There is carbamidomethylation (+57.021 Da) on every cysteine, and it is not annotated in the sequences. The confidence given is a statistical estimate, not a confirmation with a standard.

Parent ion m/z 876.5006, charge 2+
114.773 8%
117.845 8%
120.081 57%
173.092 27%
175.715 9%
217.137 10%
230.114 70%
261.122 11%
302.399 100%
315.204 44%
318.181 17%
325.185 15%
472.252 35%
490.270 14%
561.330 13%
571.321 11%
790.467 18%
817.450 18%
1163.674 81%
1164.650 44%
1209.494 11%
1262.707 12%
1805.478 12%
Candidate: TAGLFVPYLGTTALISK
Estimated probability: 90%
Alternatives: n/a
PTMs: none | Precursor error: -0.2 ppm | Bond coverage: 5 of 16 | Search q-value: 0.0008
Fragment ions: imm(F) 120.081, b2 173.092, b3 230.114, internal PY 261.122, internal GLF 318.181, b4-18 325.185, b5-18 472.252, b5 490.270, b6-18 571.321, y8 790.467, y11 1163.674

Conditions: Digestion was done with trypsin. Spectrometer: Orbitrap Fusion. The software merged each recognised isotope cluster into one peak at charge 1.